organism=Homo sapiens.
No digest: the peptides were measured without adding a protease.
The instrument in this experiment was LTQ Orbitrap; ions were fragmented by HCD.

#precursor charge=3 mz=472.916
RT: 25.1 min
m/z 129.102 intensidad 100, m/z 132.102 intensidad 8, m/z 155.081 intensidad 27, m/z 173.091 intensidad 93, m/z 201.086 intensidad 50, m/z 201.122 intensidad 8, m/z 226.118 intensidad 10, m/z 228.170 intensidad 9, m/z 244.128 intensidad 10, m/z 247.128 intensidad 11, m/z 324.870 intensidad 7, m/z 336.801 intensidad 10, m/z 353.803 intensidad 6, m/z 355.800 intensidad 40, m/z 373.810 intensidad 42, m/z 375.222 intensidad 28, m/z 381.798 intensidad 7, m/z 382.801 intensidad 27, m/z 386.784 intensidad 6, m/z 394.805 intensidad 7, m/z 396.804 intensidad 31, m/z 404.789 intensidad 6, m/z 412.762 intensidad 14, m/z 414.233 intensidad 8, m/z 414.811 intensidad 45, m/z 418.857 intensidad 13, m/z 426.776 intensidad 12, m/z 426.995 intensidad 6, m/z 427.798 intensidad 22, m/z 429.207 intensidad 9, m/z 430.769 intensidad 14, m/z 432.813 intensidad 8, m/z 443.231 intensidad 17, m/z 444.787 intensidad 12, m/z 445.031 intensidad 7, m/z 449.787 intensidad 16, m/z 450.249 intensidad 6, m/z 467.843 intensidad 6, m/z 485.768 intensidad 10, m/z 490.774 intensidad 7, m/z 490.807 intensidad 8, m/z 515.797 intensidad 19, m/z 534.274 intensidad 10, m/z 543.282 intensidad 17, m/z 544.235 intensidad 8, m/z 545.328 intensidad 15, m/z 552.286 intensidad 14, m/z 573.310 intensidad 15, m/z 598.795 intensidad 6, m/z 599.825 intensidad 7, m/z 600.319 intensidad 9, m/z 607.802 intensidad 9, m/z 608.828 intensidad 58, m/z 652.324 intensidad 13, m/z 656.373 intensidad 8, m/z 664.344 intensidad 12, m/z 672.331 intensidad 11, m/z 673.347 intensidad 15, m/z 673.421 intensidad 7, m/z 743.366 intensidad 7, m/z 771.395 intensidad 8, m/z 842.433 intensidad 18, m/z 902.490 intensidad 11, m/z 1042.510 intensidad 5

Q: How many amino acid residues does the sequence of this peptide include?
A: Residue count: 13.

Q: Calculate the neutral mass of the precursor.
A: It is 1415.726 Da, since (m/z − 1.00728) × 3 gives that value.

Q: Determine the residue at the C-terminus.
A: The residue is leucine or isoleucine (L/I).

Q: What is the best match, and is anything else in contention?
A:
1. AEADKNDKAVKDL	near certain, 99%

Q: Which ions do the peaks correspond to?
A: 132.10 (y1), 247.13 (y2), 375.22 (y3), 545.33 (y5), 673.42 (y6), 902.49 (y8), 515.80 (y9^2), 573.31 (y10^2), 608.83 (y11^2), 673.35 (y12^2), 201.09 (b2), 1042.51 (b10), 443.23 (y8-NH3^2), 599.83 (y11-H2O^2), 600.32 (y11-NH3^2), 664.34 (y12-H2O^2), 173.09 (a2), 244.13 (a3), 414.23 (int DKAV), 429.21 (int ADKN)

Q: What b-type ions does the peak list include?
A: b2 and b10.

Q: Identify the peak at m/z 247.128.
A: m/z 247.128 corresponds to y2, i.e. the last 2 residues (DL), charge 1+.

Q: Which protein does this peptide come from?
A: Heat shock protein HSP 90-beta (HSP90AB1, P08238), residues 642 to 654 (other genes whose proteins hold it: 1).

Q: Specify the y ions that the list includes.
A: y1, y2, y3, y5, y6, y8, y9, y10, y11 and y12.